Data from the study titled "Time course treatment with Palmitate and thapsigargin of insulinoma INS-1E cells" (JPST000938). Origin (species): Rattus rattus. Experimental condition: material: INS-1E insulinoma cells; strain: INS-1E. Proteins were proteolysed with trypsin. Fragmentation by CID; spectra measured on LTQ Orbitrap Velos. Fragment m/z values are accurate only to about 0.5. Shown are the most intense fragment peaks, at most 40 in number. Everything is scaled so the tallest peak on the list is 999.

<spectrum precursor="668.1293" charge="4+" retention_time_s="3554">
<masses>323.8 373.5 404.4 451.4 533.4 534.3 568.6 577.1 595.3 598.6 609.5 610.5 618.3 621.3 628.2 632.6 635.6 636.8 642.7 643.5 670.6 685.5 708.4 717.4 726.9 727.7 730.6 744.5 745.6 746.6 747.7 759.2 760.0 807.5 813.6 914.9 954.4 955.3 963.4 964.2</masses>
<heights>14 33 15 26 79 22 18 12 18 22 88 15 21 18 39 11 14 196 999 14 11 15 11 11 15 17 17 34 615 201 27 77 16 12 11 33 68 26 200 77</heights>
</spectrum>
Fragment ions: 451.4 (y1); 759.2 (y11^2); 914.9 (y14^2); 963.4 (y15^2); 533.4 (b2); 745.6 (b4); 534.3 (b2 13C); 746.6 (b4 13C)
First choice: [+304.2054]-VELVPPTLGEIPTAIQSM[+15.9949]K[+304.2054] with a sodium ion in place of a proton (+21.982 Da) (unlocalised) (90%)
Source protein: ATP synthase F(0) complex subunit g, mitochondrial (Atp5mg, Q6PDU7)